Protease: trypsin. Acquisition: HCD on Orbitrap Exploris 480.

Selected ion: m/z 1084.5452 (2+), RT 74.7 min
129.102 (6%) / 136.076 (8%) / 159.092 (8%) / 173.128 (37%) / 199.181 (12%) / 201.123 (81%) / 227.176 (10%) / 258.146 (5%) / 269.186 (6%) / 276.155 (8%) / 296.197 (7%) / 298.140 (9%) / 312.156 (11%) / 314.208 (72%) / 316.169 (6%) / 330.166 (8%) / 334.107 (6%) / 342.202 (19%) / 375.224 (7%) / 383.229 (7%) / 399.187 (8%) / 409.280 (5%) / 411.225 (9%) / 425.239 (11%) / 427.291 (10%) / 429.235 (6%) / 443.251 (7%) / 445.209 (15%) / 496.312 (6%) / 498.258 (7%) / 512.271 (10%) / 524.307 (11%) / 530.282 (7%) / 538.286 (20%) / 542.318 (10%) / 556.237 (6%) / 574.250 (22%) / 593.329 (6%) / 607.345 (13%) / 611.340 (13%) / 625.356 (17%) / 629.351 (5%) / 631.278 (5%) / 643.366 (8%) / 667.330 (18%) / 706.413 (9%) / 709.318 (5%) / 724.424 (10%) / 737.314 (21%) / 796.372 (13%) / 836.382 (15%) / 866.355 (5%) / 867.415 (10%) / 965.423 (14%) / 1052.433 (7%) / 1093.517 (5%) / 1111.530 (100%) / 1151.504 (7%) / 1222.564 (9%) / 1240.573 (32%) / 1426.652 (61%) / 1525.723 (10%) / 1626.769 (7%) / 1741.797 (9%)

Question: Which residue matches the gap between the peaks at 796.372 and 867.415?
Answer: It works out to 71.043, which fits alanine (A) (residue mass 71.037).

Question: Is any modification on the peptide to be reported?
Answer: No reportable modification.

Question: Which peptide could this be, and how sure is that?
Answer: TVLIDTVWEPFAEEYVEK
ID confidence: very strong, 99%

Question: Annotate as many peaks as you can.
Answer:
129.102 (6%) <y1-H2O> / 136.076 (8%) <Imm-Y> / 159.092 (8%) <Imm-W> / 173.128 (37%) <a2> / 199.181 (12%) <int(LI-CO)> / 201.123 (81%) <b2> / 227.176 (10%) <int(LI)> / 258.146 (5%) <y2-H2O> / 269.186 (6%) <?> / 276.155 (8%) <y2> / 296.197 (7%) <b3-H2O> / 298.140 (9%) <?> / 312.156 (11%) <int(IDT-H2O)> / 314.208 (72%) <b3> / 316.169 (6%) <?> / 330.166 (8%) <int(IDT)> / 334.107 (6%) <?> / 342.202 (19%) <int(LID)> / 375.224 (7%) <y3> / 383.229 (7%) <?> / 399.187 (8%) <?> / 409.280 (5%) <b4-H2O> / 411.225 (9%) <?> / 425.239 (11%) <?> / 427.291 (10%) <b4> / 429.235 (6%) <int(IDTV)> / 443.251 (7%) <int(LIDT)> / 445.209 (15%) <int(EPFA)> / 496.312 (6%) <?> / 498.258 (7%) <?> / 512.271 (10%) <?> / 524.307 (11%) <b5-H2O> / 530.282 (7%) <?> / 538.286 (20%) <y4> / 542.318 (10%) <b5> / 556.237 (6%) <?> / 574.250 (22%) <int(PFAEE)> / 593.329 (6%) <?> / 607.345 (13%) <?> / 611.340 (13%) <?> / 625.356 (17%) <b6-H2O> / 629.351 (5%) <?> / 631.278 (5%) <?> / 643.366 (8%) <b6> / 667.330 (18%) <y5> / 706.413 (9%) <?> / 709.318 (5%) <?> / 724.424 (10%) <b7-H2O> / 737.314 (21%) <int(PFAEEY)> / 796.372 (13%) <y6> / 836.382 (15%) <?> / 866.355 (5%) <?> / 867.415 (10%) <y7> / 965.423 (14%) <?> / 1052.433 (7%) <?> / 1093.517 (5%) <y9-H2O> / 1111.530 (100%) <y9> / 1151.504 (7%) <?> / 1222.564 (9%) <y10-H2O> / 1240.573 (32%) <y10> / 1426.652 (61%) <y11> / 1525.723 (10%) <y12> / 1626.769 (7%) <y13> / 1741.797 (9%) <y14>